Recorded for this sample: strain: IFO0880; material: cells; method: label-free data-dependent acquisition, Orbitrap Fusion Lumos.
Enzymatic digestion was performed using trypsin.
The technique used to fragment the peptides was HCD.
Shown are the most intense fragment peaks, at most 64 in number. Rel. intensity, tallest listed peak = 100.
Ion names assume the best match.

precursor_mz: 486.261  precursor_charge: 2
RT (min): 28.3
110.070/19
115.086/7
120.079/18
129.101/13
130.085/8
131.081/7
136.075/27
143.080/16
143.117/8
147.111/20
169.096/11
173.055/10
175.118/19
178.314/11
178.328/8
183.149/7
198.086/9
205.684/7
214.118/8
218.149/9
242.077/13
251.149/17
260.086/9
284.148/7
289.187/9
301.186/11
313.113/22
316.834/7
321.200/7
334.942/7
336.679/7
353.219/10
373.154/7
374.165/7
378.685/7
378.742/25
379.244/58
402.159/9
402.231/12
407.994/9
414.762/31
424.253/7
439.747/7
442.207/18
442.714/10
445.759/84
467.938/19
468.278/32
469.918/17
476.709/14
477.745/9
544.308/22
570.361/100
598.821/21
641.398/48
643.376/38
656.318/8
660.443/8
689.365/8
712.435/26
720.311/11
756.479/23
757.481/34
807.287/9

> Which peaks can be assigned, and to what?
  147.111 y1 +K
  218.149 y2 +A
  289.187 y3 +A
  570.361 y6 +PIA
  641.398 y7 +A
  321.200 y7²⁺
  712.435 y8 +A
  173.055 b2 +N[+0.9840]G
  260.086 b3 +S
  402.159 b5 +AA
  129.101 y1-H2O
  130.085 y1-NH3
  242.077 b3-H2O
  313.113 b4-H2O
  374.165 a5
  477.745 p-NH3²⁺
  214.118 int AAA
  353.219 int AAPI
  424.253 int PIAAA

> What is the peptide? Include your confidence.
N[+0.9840]GSAAPIAAAK (98%)

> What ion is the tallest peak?
m/z 570.361 = y6; the last 6 residues (PIAAAK), charge 1+.